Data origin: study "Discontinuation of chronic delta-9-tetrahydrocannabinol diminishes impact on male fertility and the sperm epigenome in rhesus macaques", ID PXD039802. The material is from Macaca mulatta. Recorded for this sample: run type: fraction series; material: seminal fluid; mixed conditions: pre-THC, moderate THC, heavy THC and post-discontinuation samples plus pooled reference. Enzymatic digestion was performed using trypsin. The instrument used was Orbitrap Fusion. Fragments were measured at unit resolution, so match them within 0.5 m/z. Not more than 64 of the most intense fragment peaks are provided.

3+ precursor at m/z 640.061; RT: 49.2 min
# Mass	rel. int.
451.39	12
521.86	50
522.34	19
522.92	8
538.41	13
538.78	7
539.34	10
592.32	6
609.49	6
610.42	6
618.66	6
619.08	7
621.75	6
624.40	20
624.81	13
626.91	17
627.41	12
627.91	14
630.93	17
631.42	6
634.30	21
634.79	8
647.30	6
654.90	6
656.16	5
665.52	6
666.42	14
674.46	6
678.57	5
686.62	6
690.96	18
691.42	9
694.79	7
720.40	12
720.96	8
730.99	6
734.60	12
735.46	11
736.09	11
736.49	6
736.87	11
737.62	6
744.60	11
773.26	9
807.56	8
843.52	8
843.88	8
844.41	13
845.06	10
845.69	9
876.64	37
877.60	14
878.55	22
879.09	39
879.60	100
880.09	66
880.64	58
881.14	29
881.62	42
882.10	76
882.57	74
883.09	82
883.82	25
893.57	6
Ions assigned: y1 at 451.39, b4++ at 521.86, y2 at 538.41, b3-H2O at 592.32, b6++ at 626.91, prec-H2O+++ at 634.30, y3 at 666.42, b7++ at 690.96, y7++ at 720.40, b8++ at 734.60, y5 at 876.64, y5 isotope at 877.60
Putative peptide: [+304.2071]-SSMK[+304.2071]PIQSK[+304.2071]
Confidence: fairly high, 90%
Runners-up: nothing close
Chemical formula: C66[13C]21H151N15[15N]6O23S; From protein: Thioredoxin domain-containing protein 2 (TXNDC2, A0A5F8A4P9); Position in protein: 167-175; Protein's organism: Macaca mulatta; Neutral mass: 1917.161 Da